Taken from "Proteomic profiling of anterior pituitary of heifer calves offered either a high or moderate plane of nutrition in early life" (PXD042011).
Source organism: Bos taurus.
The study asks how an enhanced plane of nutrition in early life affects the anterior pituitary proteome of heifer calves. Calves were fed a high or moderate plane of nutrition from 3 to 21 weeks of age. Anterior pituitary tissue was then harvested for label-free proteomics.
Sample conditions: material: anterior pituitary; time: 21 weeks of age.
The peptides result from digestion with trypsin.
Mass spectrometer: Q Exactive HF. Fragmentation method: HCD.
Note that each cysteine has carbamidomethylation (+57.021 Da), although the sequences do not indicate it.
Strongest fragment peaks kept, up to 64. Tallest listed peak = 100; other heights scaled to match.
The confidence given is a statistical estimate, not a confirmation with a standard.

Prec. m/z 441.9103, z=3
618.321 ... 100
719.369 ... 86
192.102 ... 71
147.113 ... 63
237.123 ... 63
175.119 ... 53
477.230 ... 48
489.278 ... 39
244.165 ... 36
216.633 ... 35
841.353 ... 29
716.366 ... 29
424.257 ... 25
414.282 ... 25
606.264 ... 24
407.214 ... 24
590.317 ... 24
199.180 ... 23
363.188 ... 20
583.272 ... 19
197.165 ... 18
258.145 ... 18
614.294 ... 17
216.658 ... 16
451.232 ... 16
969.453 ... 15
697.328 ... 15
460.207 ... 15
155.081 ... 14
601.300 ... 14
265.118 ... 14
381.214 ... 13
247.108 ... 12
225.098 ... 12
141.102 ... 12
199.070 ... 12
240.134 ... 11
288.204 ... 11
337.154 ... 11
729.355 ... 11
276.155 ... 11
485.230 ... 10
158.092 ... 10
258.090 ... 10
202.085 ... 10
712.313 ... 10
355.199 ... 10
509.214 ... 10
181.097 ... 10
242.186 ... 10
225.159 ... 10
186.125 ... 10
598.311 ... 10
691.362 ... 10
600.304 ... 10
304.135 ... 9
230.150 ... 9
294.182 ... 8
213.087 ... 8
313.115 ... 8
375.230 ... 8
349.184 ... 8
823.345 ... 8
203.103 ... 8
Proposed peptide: KIIKEESDSFK
Estimated confidence: 99%
Molecular formula: C59H98N14O20 | Monoisotopic mass: 1322.7082 Da | Precursor error: +0.7 ppm | Bond coverage: 9 of 10 | From protein: Remodeling and spacing factor 1 (RSF1, A0AAA9T3P5) | Organism: Bos taurus | Precursor neutral mass: 1322.709 Da | Stretches of unproven order: S7-D8
Marked peaks:
618.321 ... 100 [?]
719.369 ... 86 [?]
192.102 ... 71 [?]
147.113 ... 63 [y1]
237.123 ... 63 [?]
175.119 ... 53 [?]
477.230 ... 48 [?]
489.278 ... 39 [?]
244.165 ... 36 [?]
216.633 ... 35 [?]
841.353 ... 29 [y7]
716.366 ... 29 [?]
424.257 ... 25 [?]
414.282 ... 25 [?]
606.264 ... 24 [?]
407.214 ... 24 [?]
590.317 ... 24 [?]
199.180 ... 23 [?]
363.188 ... 20 [?]
583.272 ... 19 [y5]
197.165 ... 18 [?]
258.145 ... 18 [?]
614.294 ... 17 [?]
216.658 ... 16 [?]
451.232 ... 16 [?]
969.453 ... 15 [y8]
697.328 ... 15 [?]
460.207 ... 15 [?]
155.081 ... 14 [?]
601.300 ... 14 [?]
265.118 ... 14 [?]
381.214 ... 13 [y3]
247.108 ... 12 [?]
225.098 ... 12 [?]
141.102 ... 12 [?]
199.070 ... 12 [?]
240.134 ... 11 [?]
288.204 ... 11 [?]
337.154 ... 11 [?]
729.355 ... 11 [?]
276.155 ... 11 [?]
485.230 ... 10 [y8²⁺]
158.092 ... 10 [?]
258.090 ... 10 [?]
202.085 ... 10 [?]
712.313 ... 10 [y6]
355.199 ... 10 [?]
509.214 ... 10 [?]
181.097 ... 10 [?]
242.186 ... 10 [b2]
225.159 ... 10 [b2-NH3]
186.125 ... 10 [?]
598.311 ... 10 [y10²⁺]
691.362 ... 10 [?]
600.304 ... 10 [?]
304.135 ... 9 [?]
230.150 ... 9 [?]
294.182 ... 8 [y2]
213.087 ... 8 [?]
313.115 ... 8 [?]
375.230 ... 8 [?]
349.184 ... 8 [?]
823.345 ... 8 [y7-H2O]
203.103 ... 8 [?]
Probably mixed in: ENKPYTLNSEK [z=3] - 276.155 is y2 | 363.188 is y3 | 477.230 is y4 | 590.317 is y5 | 691.362 is y6